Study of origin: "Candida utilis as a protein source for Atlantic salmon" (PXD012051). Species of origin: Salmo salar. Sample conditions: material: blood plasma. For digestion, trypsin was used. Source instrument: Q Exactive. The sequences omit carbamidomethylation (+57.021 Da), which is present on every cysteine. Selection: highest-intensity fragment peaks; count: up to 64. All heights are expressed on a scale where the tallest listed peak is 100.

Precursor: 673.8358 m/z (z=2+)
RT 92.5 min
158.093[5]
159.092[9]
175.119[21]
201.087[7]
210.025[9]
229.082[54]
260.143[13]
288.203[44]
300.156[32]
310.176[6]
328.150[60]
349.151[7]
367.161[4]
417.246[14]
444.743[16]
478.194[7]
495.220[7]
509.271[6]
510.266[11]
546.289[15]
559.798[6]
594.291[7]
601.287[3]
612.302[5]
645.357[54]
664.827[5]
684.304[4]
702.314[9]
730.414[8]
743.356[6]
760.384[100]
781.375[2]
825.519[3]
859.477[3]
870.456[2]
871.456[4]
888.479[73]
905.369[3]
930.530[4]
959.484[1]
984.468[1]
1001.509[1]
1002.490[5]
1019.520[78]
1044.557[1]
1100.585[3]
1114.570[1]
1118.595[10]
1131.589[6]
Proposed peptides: {"(+27.99)-AEVMKDVEELR": 0.90}
PTMs: formylation on the N-terminus; Formula: C56H95N15O21S; Matched intensity: 86%; Order not shown by the fragments: A1-E2
Labelled peaks:
ion	m/z
y1-17	158.093
y1	175.119
a2	201.087
b2	229.082
int MK	260.143
y2	288.203
a3	300.156
b3	328.150
y3	417.246
y7^2	444.743
y8^2	510.266
y4	546.289
y9^2	559.798
y5	645.357
precursor-18^2	664.827
b6-18	684.304
b6	702.314
y6-17	743.356
y6	760.384
y7-17	871.456
y7	888.479
y8-18	1001.509
y8-17	1002.490
y8	1019.520
y9-18	1100.585
y9	1118.595